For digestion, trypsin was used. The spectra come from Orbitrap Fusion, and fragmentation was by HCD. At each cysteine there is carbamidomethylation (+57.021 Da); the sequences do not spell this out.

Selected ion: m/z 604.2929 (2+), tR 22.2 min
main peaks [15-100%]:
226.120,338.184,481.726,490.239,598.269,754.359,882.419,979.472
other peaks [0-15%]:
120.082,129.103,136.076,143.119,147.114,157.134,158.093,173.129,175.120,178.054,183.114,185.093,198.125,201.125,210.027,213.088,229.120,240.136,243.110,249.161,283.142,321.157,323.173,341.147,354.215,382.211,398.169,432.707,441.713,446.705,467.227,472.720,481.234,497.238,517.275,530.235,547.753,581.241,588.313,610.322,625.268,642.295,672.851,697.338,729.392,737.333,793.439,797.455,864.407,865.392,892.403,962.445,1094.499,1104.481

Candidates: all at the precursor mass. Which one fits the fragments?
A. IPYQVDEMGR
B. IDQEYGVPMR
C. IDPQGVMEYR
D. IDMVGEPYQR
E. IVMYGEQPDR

Candidate C: IDPQGVMEYR. Number of matched b and y ions: 3 for A, 6 for B, 14 for C, 6 for D and 3 for E.

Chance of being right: 99%
Identified fragments:
  136.076 imm Y
  158.093 y1-NH3
  175.120 y1
  185.093 internal-DP-CO
  198.125 internal-PQ-CO
  201.125 a2
  213.088 internal-DP
  226.120 internal-PQ
  229.120 b2
  283.142 internal-PQG
  321.157 y2-NH3
  338.184 y2
  341.147 internal-DPQ
  382.211 internal-PQGV
  398.169 internal-DPQG
  432.707 y7-H2O^2
  441.713 y7^2
  467.227 y3
  481.234 y8-H2O^2
  481.726 y8-NH3^2
  490.239 y8^2
  547.753 y9^2
  581.241 y4-NH3
  598.269 y4
  610.322 b6
  642.295 internal-PQGVME
  697.338 y5
  737.333 y6-NH3
  754.359 y6
  864.407 y7-H2O
  865.392 y7-NH3
  882.419 y7
  962.445 y8-NH3
  979.472 y8
  1094.499 y9